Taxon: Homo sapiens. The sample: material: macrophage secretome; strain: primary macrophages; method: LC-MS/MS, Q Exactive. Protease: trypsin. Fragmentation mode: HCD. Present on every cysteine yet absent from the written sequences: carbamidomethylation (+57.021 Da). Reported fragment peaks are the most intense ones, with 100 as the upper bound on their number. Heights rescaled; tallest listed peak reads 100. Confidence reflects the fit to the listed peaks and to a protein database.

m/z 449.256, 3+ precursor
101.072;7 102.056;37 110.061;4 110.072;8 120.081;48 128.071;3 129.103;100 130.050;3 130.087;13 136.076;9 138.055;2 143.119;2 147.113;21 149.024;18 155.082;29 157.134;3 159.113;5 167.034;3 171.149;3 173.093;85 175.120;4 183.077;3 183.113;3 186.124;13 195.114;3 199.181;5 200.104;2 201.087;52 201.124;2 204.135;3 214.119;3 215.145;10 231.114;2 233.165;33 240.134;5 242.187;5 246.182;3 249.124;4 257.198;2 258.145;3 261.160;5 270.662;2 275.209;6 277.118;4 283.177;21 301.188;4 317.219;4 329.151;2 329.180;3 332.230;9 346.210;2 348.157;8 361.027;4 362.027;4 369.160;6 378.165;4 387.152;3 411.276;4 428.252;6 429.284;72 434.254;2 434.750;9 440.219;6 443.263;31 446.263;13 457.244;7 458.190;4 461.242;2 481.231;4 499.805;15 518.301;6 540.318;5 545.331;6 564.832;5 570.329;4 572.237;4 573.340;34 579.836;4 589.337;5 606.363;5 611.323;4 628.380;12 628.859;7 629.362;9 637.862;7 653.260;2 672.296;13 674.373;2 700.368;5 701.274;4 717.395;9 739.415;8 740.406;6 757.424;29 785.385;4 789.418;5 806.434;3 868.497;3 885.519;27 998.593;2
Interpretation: AEFIKEAQPGKK [firm, 99%]
Calculated monoisotopic mass: 1344.7402 Da
Backbone bonds with an ion: 11 of 11
From protein: Chitinase-3-like protein 1 (CHI3L1, P36222)
Residues: 159-170
Species: Homo sapiens
Peak identities:
m/z 147.113: y1
m/z 275.209: y2
m/z 332.230: y3
m/z 429.284: y4
m/z 215.145: y4²⁺
m/z 628.380: y6
m/z 757.424: y7
m/z 885.519: y8
m/z 443.263: y8²⁺
m/z 499.805: y9²⁺
m/z 573.340: y10²⁺
m/z 637.862: y11²⁺
m/z 201.087: b2
m/z 348.157: b3
m/z 461.242: b4
m/z 589.337: b5
m/z 789.418: b7
m/z 129.103: y1-H2O
m/z 130.087: y1-NH3
m/z 257.198: y2-H2O
m/z 411.276: y4-H2O
m/z 540.318: y5-NH3
m/z 270.662: y5-NH3²⁺
m/z 739.415: y7-H2O
m/z 868.497: y8-NH3
m/z 434.254: y8-H2O²⁺
m/z 434.750: y8-NH3²⁺
m/z 564.832: y10-NH3²⁺
m/z 628.859: y11-H2O²⁺
m/z 183.077: b2-H2O
m/z 700.368: b6-H2O
m/z 173.093: a2
m/z 155.082: int. PG
m/z 186.124: int. GK
m/z 200.104: int. AQ
m/z 233.165: int. FI-CO
m/z 240.134: int. KE-H2O
m/z 242.187: int. IK
m/z 249.124: int. EF-CO
m/z 258.145: int. KE
m/z 261.160: int. FI
m/z 277.118: int. EF
m/z 283.177: int. PGK
m/z 329.180: int. KEA
m/z 457.244: int. KEAQ
m/z 518.301: int. EFIK
m/z 101.072: Q immonium
m/z 102.056: E immonium
m/z 120.081: F immonium
m/z 629.362: y11-H2O²⁺ M+1